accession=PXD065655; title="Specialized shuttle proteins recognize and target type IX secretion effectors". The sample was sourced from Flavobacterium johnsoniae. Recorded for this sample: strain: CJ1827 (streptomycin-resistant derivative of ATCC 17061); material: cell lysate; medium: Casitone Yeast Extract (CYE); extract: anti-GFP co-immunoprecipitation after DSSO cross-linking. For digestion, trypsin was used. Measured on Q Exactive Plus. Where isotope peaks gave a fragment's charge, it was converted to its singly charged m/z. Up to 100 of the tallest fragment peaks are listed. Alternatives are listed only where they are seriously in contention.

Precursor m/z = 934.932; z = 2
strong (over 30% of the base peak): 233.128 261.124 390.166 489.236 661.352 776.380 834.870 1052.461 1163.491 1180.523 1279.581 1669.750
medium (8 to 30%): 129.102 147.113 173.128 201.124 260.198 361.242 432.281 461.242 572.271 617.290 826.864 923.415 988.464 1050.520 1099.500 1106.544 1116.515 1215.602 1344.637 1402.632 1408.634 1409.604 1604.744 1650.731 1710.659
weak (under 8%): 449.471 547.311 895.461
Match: SLPYEVQEM[+15.9949]N[+0.9840]NDATLK, probable, 95%
Mods: oxidation on M9 and deamidation on N10 | Chemical formula: C79H125N19O31S | Calculated mass: 1867.8510 Da | Backbone bonds with an ion: 13 of 15 | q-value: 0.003 | Source protein: Carboxyl-terminal processing protease (SAMN05444388_101511, A0A1M5GQG6) | Position in protein: 664-679 | Taxon: Flavobacterium johnsoniae | Measured neutral mass: 1867.849 Da
Ions assigned:
y1-H2O: 129.102
y1: 147.113
a2: 173.128
b2: 201.124
int(PY-CO): 233.128
y2: 260.198
int(PY): 261.124
y3: 361.242
int(PYE): 390.166
y4: 432.281
b4: 461.242
int(PYEV): 489.236
y5: 547.311
b5-H2O: 572.271
int(PYEVQ): 617.290
y6: 661.352
y7: 776.380
y14++: 834.870
y8: 923.415
y9-CH4SO: 988.464
y9: 1052.461
y10-CH4SO: 1116.515
y10-NH3: 1163.491
y10: 1180.523
y11: 1279.581
y12-CH4SO: 1344.637
y12: 1408.634
y14-CH4SO: 1604.744
y14-H2O: 1650.731